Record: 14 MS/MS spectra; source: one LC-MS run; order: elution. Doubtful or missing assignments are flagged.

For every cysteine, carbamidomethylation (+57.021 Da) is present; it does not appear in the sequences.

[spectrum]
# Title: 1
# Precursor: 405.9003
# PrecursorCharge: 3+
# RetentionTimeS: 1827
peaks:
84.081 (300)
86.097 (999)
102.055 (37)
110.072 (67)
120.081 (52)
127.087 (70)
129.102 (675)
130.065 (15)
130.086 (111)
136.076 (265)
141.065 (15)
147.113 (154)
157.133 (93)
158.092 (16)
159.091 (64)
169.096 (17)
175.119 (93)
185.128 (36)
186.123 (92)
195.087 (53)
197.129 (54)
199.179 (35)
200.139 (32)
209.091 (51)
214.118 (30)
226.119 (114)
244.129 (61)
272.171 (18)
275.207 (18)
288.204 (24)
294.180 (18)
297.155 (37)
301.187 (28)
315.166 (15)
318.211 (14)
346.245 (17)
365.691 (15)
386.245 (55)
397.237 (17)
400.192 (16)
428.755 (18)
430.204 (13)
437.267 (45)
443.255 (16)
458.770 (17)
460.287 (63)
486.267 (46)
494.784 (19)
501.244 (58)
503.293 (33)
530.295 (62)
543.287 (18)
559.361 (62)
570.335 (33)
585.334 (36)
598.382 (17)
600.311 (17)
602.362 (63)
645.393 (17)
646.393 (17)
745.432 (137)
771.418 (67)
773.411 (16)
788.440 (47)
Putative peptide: [+43.0058]-IADKWVNAKK
Reliability: uncertain
Alternative assignments: IADKWVNAK[+43.0058]K (outside chance); IADK[+43.0058]WVNAKK (outside chance)
Localization is not certain.
Observed mass: 1214.679 Da
Peak identities, taking the likeliest candidate: 147.113 [y(1) +K]; 275.207 [y(2) +K]; 346.245 [y(3) +A]; 460.287 [y(4) +N]; 559.361 [y(5) +V]; 745.432 [y(6) +W]; 437.267 [y(7)++ +K]; 494.784 [y(8)++ +D]; 530.295 [y(9)++ +A]; 130.086 [y(1)-NH3]; 443.255 [y(4)-NH3]; 428.755 [y(7)-NH3++]; 486.267 [y(8)-NH3++]; 129.102 [a(1)]; 200.139 [a(2)]; 315.166 [a(3)]; 186.123 [int. VN-CO]; 214.118 [int. VN]; 244.129 [int. DK]; 501.244 [int. ADKW]; 84.081 [imm(K-NH3)]; 86.097 [imm(L/I)]; 159.091 [imm(W)]

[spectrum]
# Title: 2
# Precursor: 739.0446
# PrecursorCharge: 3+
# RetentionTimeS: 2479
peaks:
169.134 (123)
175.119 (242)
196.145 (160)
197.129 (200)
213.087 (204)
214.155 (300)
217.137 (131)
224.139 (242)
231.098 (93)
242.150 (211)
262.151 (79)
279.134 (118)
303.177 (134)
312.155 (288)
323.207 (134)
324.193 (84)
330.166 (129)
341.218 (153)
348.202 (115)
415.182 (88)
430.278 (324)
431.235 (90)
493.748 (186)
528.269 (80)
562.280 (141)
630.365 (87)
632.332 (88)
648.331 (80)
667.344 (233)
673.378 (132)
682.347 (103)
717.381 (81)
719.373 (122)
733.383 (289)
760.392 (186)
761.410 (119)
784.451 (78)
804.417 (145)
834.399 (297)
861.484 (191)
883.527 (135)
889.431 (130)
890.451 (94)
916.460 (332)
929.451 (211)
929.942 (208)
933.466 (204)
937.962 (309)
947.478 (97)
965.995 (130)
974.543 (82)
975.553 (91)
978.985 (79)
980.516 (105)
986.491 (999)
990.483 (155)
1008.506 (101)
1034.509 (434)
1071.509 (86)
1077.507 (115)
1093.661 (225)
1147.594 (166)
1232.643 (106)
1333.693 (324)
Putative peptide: QLVPQRDSTLSGEMAK[+43.0058]QQR
Reliability: uncertain
Observed mass: 2214.112 Da
Peak identities: 175.119 [y(1) +R]; 303.177 [y(2) +Q]; 431.235 [y(3) +Q]; 673.378 [y(5) +AK[+43.0058]]; 804.417 [y(6) +M]; 933.466 [y(7) +E]; 990.483 [y(8) +G]; 1077.507 [y(9) +S]; 889.431 [y(15)++]; 937.962 [y(16)++ +P]; 242.150 [b(2) +QL]; 341.218 [b(3) +V]; 929.451 [y(16)-NH3++]; 978.985 [y(17)-NH3++]; 224.139 [b(2)-H2O]; 323.207 [b(3)-H2O]; 324.193 [b(3)-NH3]; 1008.506 [b(9)-NH3]; 214.155 [a(2)]; 733.383 [p-NH3+++]

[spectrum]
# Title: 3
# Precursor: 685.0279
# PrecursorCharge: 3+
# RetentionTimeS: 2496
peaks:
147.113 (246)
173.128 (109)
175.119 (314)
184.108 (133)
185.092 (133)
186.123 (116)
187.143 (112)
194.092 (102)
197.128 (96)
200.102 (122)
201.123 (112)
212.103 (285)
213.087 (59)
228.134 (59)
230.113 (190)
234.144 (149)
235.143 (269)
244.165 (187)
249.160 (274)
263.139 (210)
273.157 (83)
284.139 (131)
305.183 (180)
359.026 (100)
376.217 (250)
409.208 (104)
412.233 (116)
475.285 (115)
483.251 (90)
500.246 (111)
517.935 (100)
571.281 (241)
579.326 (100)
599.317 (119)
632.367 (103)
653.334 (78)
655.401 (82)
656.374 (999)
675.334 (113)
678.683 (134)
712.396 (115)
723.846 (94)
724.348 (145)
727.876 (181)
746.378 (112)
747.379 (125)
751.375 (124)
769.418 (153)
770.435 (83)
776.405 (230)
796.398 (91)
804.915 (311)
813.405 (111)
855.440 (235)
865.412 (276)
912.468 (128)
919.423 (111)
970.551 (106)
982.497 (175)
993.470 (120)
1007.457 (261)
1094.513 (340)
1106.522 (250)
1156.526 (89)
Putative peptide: QTLTGPPESMREHIVAASK as its M+1 isotope
Reliability: secure
Molecular formula: C87H146N26O29S | Cleavages seen: 10 of 18 | Observed mass: 2052.062 Da (M+1 peak)
Peak identities: 147.113 [y(1) +K]; 234.144 [y(2) +S]; 305.183 [y(3) +A]; 376.217 [y(4) +A]; 475.285 [y(5) +V]; 727.876 [y(13)++]; 776.405 [y(14)++ +P]; 804.915 [y(15)++ +G]; 855.440 [y(16)++ +T]; 230.113 [b(2) +QT]; 796.398 [y(15)-NH3++]; 212.103 [b(2)-H2O]; 213.087 [b(2)-NH3]; 483.251 [b(5)-H2O]; 723.846 [b(13)-H2O++]; 724.348 [b(13)-NH3++]; 678.683 [p-H2O+++]

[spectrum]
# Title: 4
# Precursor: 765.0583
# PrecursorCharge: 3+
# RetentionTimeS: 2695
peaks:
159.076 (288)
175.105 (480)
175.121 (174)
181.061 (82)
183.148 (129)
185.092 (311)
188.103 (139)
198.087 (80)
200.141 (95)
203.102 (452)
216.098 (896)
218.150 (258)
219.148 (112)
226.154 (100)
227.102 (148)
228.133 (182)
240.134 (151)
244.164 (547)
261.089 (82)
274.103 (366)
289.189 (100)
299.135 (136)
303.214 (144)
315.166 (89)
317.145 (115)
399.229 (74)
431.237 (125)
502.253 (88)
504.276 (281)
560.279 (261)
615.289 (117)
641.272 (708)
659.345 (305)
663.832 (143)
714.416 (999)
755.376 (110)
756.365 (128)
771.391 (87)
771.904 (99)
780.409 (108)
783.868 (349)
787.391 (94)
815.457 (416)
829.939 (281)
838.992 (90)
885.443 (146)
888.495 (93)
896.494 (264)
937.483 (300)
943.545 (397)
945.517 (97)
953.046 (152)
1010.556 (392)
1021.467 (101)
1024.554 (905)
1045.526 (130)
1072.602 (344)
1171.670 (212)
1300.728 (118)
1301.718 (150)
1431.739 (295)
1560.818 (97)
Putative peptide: TTNTSQVQMEVEKTPISQAAK as its M+2 isotope
Reliability: secure
Molecular formula: C95H163N27O36S | Cleavages seen: 15 of 20 | Observed mass: 2292.153 Da (M+2 peak)
Peak identities: 218.150 [y(2) +AK]; 289.189 [y(3) +A]; 504.276 [y(5) +SQ]; 714.416 [y(7) +PI]; 815.457 [y(8) +T]; 943.545 [y(9) +K]; 1072.602 [y(10) +E]; 1171.670 [y(11) +V]; 1300.728 [y(12) +E]; 1431.739 [y(13) +M]; 780.409 [y(14)++ +Q]; 829.939 [y(15)++ +V]; 937.483 [y(17)++ +SQ]; 203.102 [b(2) +TT]; 317.145 [b(3) +N]; 399.229 [y(8)-H2O++]; 771.391 [y(14)-H2O++]; 771.904 [y(14)-NH3++]; 185.092 [b(2)-H2O]; 299.135 [b(3)-H2O]; 885.443 [b(16)-H2O++]; 175.105 [a(2)]; 188.103 [int. TN-CO]; 198.087 [int. TN-H2O]; 216.098 [int. TN]; 228.133 [int. QV]; 261.089 [int. ME]; 315.166 [int. SQV]

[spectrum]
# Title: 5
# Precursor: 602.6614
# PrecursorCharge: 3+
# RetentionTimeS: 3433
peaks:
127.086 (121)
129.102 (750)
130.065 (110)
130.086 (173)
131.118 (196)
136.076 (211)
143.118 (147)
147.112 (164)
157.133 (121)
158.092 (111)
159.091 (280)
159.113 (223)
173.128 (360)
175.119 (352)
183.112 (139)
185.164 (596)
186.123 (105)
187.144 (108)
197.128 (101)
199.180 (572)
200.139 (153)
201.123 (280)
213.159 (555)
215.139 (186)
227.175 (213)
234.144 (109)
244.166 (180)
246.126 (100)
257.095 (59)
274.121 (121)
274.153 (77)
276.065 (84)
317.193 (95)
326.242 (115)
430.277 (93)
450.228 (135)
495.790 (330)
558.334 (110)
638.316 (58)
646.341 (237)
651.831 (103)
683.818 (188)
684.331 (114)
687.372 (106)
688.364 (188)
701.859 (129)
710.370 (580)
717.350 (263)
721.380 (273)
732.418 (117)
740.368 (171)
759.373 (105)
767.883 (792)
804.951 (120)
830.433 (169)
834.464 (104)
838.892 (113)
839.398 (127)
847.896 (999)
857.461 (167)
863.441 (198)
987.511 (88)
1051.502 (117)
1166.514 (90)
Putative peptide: VLLISLDGQEVKM[+15.9949]ESK as its M+1 isotope
Reliability: secure
Molecular formula: C78H137N19O27S | Cleavages seen: 8 of 15 | Observed mass: 1804.962 Da (M+1 peak)
Peak identities: 147.112 [y(1) +K]; 234.144 [y(2) +S]; 638.316 [y(5) +KM[+15.9949]E]; 1051.502 [y(9)]; 1166.514 [y(10) +D]; 683.818 [y(12)++ +SL]; 740.368 [y(13)++ +I]; 213.159 [b(2) +VL]; 326.242 [b(3) +L]; 129.102 [y(1)-H2O]; 130.086 [y(1)-NH3]; 987.511 [y(9)-CH4SO]; 651.831 [y(12)-CH4SO++]; 185.164 [a(2)]

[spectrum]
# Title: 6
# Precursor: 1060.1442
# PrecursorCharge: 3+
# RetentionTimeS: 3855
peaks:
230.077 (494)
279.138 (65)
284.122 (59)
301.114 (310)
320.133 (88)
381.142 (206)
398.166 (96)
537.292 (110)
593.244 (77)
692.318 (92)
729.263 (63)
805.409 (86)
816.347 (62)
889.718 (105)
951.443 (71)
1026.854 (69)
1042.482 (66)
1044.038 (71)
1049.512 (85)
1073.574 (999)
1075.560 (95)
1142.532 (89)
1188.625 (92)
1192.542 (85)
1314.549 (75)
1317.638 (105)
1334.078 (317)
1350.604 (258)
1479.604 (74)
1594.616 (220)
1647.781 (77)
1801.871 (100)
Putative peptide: DNAPLPADTNDDEYSEIEDPNELRGPYK as its M+1 isotope
Reliability: probable
Molecular formula: C135H201N35O54 | Cleavages seen: 7 of 27 | Observed mass: 3177.411 Da (M+1 peak)
Peak identities: 1073.574 [y(9)]; 537.292 [y(9)++]; 1317.638 [y(11) +ED]; 1192.542 [y(20)++]; 1334.078 [y(23)++ +PAD]; 230.077 [b(2) +DN]; 301.114 [b(3) +A]; 398.166 [b(4) +P]; 381.142 [b(4)-NH3]; 284.122 [int. PAD]

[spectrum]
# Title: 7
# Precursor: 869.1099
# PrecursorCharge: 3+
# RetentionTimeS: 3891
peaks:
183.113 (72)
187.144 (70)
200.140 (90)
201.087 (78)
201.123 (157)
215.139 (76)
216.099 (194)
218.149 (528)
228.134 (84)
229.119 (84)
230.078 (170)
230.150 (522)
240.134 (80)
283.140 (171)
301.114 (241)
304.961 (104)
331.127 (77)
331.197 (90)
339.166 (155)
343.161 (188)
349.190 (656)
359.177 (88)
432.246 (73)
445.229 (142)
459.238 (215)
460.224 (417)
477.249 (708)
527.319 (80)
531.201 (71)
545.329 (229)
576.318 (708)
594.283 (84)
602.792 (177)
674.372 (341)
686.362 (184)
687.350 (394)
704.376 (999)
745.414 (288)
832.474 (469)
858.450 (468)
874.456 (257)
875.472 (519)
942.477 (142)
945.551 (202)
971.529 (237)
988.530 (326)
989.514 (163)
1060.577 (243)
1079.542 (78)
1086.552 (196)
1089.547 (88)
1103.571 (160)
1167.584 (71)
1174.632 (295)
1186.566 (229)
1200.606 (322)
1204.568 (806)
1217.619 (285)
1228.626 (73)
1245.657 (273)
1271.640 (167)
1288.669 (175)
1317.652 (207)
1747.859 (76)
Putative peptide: no peptide assigned
Observed mass: 2604.308 Da

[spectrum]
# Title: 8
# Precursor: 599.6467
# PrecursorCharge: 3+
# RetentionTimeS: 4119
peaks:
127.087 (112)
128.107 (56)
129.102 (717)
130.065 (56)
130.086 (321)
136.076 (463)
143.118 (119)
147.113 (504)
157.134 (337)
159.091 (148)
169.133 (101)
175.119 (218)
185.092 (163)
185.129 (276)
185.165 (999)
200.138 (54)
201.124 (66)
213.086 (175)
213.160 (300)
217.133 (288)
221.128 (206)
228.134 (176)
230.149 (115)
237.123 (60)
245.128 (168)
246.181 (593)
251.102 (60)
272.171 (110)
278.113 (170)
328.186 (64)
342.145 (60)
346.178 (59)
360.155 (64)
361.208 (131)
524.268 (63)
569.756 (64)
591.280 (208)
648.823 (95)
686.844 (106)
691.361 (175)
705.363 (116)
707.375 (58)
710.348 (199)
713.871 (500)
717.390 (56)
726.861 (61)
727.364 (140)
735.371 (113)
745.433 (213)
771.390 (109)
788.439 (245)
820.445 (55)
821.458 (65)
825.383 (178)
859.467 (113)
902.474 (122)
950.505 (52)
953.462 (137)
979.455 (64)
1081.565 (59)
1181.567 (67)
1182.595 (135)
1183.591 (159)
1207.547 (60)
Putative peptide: no peptide assigned
Observed mass: 1795.918 Da

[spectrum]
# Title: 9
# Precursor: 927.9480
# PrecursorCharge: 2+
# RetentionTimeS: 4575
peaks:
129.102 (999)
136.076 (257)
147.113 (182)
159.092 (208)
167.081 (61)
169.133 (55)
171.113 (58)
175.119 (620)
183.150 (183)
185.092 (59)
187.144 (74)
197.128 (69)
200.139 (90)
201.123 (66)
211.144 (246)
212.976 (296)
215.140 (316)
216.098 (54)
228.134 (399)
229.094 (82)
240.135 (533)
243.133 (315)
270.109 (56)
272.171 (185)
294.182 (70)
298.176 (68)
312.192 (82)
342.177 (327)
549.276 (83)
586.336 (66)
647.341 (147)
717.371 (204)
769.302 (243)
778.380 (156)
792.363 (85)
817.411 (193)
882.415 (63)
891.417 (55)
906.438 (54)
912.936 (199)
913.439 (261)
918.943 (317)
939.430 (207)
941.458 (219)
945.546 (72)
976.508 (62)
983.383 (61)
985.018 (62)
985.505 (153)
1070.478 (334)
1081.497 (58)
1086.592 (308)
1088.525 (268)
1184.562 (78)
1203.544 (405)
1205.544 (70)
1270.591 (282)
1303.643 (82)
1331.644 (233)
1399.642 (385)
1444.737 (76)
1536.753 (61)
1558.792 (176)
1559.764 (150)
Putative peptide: INNIESLMFNEYNPR as its M+1 isotope
Reliability: secure
Molecular formula: C81H124N22O26S | Cleavages seen: 10 of 14 | Observed mass: 1853.881 Da (M+1 peak)
Peak identities: 175.119 [y(1) +R]; 272.171 [y(2) +P]; 549.276 [y(4) +YN]; 792.363 [y(6) +NE]; 939.430 [y(7) +F]; 1070.478 [y(8) +M]; 1270.591 [y(10) +SL]; 1399.642 [y(11) +E]; 228.134 [b(2) +IN]; 342.177 [b(3) +N]; 200.139 [a(2)]; 136.076 [imm(Y)]

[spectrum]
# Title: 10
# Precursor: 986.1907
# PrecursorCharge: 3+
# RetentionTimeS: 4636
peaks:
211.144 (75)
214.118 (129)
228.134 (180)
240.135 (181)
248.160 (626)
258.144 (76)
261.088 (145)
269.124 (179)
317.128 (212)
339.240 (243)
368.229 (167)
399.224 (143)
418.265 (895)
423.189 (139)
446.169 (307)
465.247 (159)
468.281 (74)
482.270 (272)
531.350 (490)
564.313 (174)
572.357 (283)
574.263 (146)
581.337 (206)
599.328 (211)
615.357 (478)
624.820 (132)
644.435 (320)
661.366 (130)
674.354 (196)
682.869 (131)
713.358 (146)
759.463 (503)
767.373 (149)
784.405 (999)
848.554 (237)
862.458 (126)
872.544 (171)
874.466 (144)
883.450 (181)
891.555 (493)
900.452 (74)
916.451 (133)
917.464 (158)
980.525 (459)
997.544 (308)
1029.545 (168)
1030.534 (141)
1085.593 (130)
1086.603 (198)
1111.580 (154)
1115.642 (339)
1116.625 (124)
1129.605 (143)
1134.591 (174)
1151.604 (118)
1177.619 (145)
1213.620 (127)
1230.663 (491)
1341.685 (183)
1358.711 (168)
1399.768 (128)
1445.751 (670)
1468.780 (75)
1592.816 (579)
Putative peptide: ANMEKPIPVK[+43.0058]NVFSQDENIDIIGITK
Reliability: probable
Molecular formula: C130H214N34O42S | Cleavages seen: 16 of 25 | Observed mass: 2955.550 Da
Peak identities: 248.160 [y(2) +TK]; 418.265 [y(4) +GI]; 531.350 [y(5) +I]; 644.435 [y(6) +I]; 759.463 [y(7) +D]; 872.544 [y(8) +I]; 1115.642 [y(10) +EN]; 1230.663 [y(11) +D]; 1358.711 [y(12) +Q]; 1445.751 [y(13) +S]; 1592.816 [y(14) +F]; 317.128 [b(3) +ANM]; 446.169 [b(4) +E]; 574.263 [b(5) +K]; 784.405 [b(7) +PI]; 980.525 [b(9) +PV]; 682.869 [b(12)++ +K[+43.0058]NV]; 1213.620 [b(21)++]; 1341.685 [y(12)-NH3]; 1029.545 [y(18)-H2O++]; 767.373 [b(7)-NH3]; 1134.591 [b(10)-NH3]; 624.820 [b(11)-NH3++]; 674.354 [b(12)-NH3++]; 211.144 [int. PI]; 214.118 [int. NV]; 228.134 [int. NI]; 240.135 [int. EK-H2O]; 258.144 [int. EK]; 261.088 [int. ME]; 339.240 [int. KPI]; 368.229 [int. PVK[+43.0058]]; 399.224 [int. DIIG]; 468.281 [int. EKPI]; 482.270 [int. PVK[+43.0058]N]; 581.337 [int. PVK[+43.0058]NV]

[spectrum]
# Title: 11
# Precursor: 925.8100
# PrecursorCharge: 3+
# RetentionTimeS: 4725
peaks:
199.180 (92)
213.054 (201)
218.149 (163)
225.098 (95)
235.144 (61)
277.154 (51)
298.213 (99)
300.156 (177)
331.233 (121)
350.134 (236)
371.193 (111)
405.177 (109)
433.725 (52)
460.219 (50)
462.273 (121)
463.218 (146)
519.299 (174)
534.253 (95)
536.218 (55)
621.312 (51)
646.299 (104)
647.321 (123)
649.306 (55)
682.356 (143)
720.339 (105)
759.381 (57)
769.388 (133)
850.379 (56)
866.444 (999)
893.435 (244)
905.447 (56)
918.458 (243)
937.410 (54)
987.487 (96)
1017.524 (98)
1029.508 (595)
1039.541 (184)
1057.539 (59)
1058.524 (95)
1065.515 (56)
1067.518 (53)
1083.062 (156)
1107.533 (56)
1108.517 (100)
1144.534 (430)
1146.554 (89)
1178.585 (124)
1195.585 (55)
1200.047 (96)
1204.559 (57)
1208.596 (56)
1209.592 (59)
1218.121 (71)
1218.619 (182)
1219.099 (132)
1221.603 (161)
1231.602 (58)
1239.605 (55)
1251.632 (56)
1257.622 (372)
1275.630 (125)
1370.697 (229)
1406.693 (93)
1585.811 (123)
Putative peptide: no reliable match
Observed mass: 2774.408 Da

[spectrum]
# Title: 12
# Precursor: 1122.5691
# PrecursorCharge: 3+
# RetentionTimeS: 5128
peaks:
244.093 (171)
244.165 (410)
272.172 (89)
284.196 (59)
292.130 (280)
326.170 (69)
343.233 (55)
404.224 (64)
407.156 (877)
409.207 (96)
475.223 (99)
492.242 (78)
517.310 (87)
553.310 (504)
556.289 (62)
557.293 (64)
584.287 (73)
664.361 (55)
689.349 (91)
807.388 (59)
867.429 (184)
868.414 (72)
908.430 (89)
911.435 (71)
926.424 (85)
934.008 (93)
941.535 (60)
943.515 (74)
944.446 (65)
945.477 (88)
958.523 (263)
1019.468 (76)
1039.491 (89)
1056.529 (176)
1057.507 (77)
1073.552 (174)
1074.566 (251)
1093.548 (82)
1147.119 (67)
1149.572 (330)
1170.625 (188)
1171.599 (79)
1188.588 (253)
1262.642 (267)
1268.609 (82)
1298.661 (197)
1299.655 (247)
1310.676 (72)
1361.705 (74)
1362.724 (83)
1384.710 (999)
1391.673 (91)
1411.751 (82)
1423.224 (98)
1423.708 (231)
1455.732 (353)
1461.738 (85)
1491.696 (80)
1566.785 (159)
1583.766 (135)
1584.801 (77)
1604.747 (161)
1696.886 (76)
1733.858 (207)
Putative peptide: YQDLPEYENFKQLLQAPVDDAQEILQTR as its M+1 isotope
Reliability: favoured
Alternative assignments: YQDLPEYEN[+0.9840]FKQLLQAPVDDAQEILQTR (outside chance); YQDLPEYENFKQ[+0.9840]LLQAPVDDAQEILQTR (outside chance)
The 1 Da shift has two readings: isotope or deamidation.
Observed mass: 3364.685 Da (M+1 peak)
Peak identities, taking the likeliest candidate: 404.224 [y(3) +QTR]; 517.310 [y(4) +L]; 958.523 [y(8)]; 1073.552 [y(9) +D]; 1188.588 [y(10) +D]; 1384.710 [y(12) +PV]; 1455.732 [y(13) +A]; 1696.886 [y(15) +LQ]; 1423.224 [y(24)++]; 292.130 [b(2) +YQ]; 407.156 [b(3) +D]; 1056.529 [y(9)-NH3]; 1566.785 [y(14)-NH3]; 326.170 [int. DLP]

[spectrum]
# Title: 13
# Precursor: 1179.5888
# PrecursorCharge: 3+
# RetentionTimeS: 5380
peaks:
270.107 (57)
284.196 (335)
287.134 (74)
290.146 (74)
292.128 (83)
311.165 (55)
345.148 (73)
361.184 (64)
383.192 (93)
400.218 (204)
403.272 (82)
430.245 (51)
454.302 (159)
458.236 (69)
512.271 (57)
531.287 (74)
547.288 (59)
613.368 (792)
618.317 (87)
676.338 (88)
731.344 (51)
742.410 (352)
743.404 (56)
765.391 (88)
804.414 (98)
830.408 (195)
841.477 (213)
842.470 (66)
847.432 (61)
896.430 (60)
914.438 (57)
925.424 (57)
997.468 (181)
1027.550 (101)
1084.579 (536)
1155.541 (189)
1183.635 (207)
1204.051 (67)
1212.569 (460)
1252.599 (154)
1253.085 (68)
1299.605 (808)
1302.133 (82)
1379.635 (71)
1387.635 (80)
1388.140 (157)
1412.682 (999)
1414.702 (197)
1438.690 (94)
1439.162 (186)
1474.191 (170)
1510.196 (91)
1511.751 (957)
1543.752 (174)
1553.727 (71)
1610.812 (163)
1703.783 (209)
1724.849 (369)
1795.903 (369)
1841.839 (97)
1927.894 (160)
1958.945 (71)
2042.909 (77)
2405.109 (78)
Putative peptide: LLGFSAATGDVVTFLDSHCECAVGWVEPLLDR as its M+2 isotope
Reliability: probable
Molecular formula: C157H240N40O49S2 | Cleavages seen: 15 of 31 | Observed mass: 3535.745 Da (M+2 peak)
Peak identities: 290.146 [y(2) +DR]; 613.368 [y(5) +PLL]; 742.410 [y(6) +E]; 841.477 [y(7) +V]; 1027.550 [y(8) +W]; 1084.579 [y(9) +G]; 1183.635 [y(10) +V]; 1414.702 [y(12) +CA]; 1543.752 [y(13) +E]; 1703.783 [y(14) +C]; 1927.894 [y(16) +SH]; 2042.909 [y(17) +D]; 1387.635 [y(24)++]; 284.196 [b(3) +LLG]; 1510.196 [b(28)++]; 743.404 [b(8)-H2O]; 1388.140 [b(26)-H2O++]; 292.128 [int. GFS]

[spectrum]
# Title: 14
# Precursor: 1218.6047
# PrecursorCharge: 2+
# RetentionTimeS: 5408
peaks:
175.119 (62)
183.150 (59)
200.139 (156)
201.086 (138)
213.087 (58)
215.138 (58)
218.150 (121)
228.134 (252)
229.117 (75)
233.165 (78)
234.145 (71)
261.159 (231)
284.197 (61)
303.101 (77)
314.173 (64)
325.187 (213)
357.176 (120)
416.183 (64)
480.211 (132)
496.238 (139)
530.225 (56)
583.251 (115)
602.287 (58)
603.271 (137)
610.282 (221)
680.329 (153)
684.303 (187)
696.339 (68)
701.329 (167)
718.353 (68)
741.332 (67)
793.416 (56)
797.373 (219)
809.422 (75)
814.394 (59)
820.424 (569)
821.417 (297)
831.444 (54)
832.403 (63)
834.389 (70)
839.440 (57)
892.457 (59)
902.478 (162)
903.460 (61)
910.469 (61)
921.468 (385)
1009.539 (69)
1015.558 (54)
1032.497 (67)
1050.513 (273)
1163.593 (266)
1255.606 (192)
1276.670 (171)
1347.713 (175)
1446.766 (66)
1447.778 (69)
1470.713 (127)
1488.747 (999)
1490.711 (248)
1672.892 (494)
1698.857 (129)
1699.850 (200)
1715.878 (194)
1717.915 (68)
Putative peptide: FLVEQGCIPPLCDLLTVMDSK as its M+1 isotope
Reliability: probable
Molecular formula: C107H175N25O33S3 | Cleavages seen: 8 of 20 | Observed mass: 2435.195 Da (M+1 peak)
Peak identities: 234.145 [y(2) +SK]; 480.211 [y(4) +MD]; 680.329 [y(6) +TV]; 793.416 [y(7) +L]; 696.339 [y(12)++]; 1488.747 [y(13) +P]; 261.159 [b(2) +FL]; 834.389 [b(7)]; 1470.713 [y(13)-H2O]; 233.165 [a(2)]; 357.176 [int. VEQ]; 583.251 [int. PPLCD]

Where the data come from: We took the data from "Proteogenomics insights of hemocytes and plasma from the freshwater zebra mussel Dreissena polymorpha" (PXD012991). The sample was taken from Dreissena polymorpha. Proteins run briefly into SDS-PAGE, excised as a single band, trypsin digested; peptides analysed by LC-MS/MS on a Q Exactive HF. Digestion protease: trypsin.